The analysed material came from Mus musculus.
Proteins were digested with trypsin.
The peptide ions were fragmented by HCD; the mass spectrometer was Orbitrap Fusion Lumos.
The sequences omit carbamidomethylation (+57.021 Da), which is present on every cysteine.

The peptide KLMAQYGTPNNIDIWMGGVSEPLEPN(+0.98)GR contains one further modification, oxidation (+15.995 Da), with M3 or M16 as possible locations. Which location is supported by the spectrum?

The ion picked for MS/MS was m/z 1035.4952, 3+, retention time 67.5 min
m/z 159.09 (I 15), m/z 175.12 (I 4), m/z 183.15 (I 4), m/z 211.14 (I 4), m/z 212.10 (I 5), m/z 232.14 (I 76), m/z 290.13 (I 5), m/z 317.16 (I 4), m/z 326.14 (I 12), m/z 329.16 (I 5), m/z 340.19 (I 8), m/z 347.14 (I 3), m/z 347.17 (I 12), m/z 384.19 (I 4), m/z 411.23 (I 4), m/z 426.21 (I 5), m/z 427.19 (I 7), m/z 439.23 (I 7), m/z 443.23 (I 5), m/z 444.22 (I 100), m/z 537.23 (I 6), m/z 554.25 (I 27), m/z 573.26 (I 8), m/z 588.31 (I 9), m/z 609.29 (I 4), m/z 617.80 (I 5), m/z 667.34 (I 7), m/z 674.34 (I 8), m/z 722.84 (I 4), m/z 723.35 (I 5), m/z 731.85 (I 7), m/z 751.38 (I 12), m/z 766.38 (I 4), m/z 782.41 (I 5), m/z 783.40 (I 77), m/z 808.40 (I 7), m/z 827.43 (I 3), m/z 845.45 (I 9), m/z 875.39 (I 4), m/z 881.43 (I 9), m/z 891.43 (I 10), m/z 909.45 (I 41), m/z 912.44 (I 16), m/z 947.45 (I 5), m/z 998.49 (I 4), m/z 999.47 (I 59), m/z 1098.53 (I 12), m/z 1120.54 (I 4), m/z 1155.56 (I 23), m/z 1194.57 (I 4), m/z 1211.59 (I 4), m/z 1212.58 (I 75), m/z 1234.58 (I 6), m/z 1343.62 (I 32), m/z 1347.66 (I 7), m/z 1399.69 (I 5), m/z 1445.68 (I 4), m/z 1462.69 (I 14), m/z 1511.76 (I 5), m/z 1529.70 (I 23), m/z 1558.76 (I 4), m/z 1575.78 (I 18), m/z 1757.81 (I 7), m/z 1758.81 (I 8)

The fragment evidence, b8 at 909.45, y13 at 1343.62 and y14 at 1529.70, agrees with M3 but not with M16. The site is M3, and the peptide is written KLM(+15.99)AQYGTPNNIDIWMGGVSEPLEPN(+0.98)GR.

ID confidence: 99%
Identified fragments: 175.12 [y1 +R], 232.14 [y2 +G], 347.17 [y3 +N(+0.98)], 444.22 [y4 +P], 573.26 [y5 +E], 783.40 [y7 +PL], 912.44 [y8 +E], 999.47 [y9 +S], 1098.53 [y10 +V], 1155.56 [y11 +G], 1212.58 [y12 +G], 1343.62 [y13 +M], 1529.70 [y14 +W], 1757.81 [y16 +DI], 588.31 [b5], 751.38 [b6 +Y], 808.40 [b7 +G], 909.45 [b8 +T], 1120.54 [b10 +PN], 1234.58 [b11 +N], 617.80 [b11^2], 1347.66 [b12 +I], 674.34 [b12^2], 1462.69 [b13 +D], 731.85 [b13^2], 1575.78 [b14 +I], 881.43 [b15^2 +W], 329.16 [y3-H2O], 426.21 [y4-H2O], 427.19 [y4-NH3], 1194.57 [y12-H2O], 443.23 [b4-NH3], 845.45 [b8-CH4SO], 891.43 [b8-H2O], 1445.68 [b13-NH3], 722.84 [b13-H2O^2], 183.15 [int PL-CO], 211.14 [int PL], 212.10 [int PN], 326.14 [int PNN], 340.19 [int EPL], 347.14 [int M(+15.99)AQ], 439.23 [int PNNI], 554.25 [int PNNID], 609.29 [int PLEPN(+0.98)G], 667.34 [int PNNIDI], 159.09 [W immonium], 723.35 [b13-H2O^2 13C], 1758.81 [y16 13C]